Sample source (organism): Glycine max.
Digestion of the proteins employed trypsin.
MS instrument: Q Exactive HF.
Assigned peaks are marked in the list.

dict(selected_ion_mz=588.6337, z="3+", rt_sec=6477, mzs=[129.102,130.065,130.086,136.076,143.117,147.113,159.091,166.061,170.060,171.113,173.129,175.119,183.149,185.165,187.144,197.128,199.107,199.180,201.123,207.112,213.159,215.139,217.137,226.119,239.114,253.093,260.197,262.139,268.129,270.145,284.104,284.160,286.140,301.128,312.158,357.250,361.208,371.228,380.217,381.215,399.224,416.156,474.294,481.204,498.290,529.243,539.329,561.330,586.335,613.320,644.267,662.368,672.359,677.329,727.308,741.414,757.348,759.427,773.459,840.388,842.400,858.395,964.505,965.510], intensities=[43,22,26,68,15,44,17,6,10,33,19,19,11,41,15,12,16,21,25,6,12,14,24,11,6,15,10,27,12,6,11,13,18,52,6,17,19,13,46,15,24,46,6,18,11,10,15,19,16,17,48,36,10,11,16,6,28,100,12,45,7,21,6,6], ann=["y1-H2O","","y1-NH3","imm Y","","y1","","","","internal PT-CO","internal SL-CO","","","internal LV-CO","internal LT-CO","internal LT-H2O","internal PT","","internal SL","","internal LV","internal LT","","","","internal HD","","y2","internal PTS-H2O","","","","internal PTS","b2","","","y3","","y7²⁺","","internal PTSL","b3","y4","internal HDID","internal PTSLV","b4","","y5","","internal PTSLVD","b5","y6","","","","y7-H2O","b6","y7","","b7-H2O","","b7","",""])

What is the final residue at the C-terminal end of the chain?
K = lysine.

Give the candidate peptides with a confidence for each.
* YHDIDLTFPTSLVDK - 99%

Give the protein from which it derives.
Aluminum-activated malate transporter family protein (ALMT26, K7MLU1), residues 540 to 554 (shared; other genes: 1).

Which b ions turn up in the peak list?
b2, b3, b4, b5, b6 and b7.